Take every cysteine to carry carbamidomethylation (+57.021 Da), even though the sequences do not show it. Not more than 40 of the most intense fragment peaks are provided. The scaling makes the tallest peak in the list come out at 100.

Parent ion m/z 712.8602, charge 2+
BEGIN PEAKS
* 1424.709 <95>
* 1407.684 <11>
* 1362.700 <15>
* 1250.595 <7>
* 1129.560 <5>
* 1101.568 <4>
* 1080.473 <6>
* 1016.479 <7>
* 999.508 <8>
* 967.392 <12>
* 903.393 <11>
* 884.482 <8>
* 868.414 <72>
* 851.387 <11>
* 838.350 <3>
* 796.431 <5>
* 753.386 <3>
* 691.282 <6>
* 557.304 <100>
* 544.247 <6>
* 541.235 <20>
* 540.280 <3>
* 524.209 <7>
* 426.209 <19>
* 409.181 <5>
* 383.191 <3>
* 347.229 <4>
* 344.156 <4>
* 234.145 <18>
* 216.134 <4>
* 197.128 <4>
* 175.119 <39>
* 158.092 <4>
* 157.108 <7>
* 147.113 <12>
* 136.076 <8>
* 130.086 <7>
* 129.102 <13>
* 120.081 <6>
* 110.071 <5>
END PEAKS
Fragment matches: 175.119 y1; 557.304 y5; 884.482 y8; 999.508 y9; 426.209 b4; 541.235 b5; 753.386 b7; 868.414 b8; 1250.595 b12; 157.108 y1-H2O; 158.092 y1-NH3; 344.156 y3-NH3; 540.280 y5-NH3; 409.181 b4-NH3; 524.209 b5-NH3; 851.387 b8-NH3; 1424.709 precursor; 197.128 internal PV; 383.191 internal DPVA
Peptide matches:
  RGPDDLVDPVADR: probable
Modified residues: none
Mass error: +0.2 ppm
Explained intensity: 71%
Cleavages seen: 5 of 12
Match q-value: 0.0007
Order not shown by the fragments: R1-D4, L6-V7, P9-D12

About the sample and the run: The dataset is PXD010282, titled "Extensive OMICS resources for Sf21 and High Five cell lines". Species listed for the study: Spodoptera frugiperda and Trichoplusia ni. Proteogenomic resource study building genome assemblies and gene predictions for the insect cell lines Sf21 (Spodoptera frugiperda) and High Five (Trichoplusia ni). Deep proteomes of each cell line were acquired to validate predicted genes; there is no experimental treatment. The sample: strain: Sf21; material: cells; extract: tryptic peptides, high pH reversed-phase prefractionated; method: MaxQuant Andromeda peak list, HCD FTMS. The enzyme used for digestion was trypsin. Processing: isotope clusters collapsed and converted to charge 1; other peaks left as measured.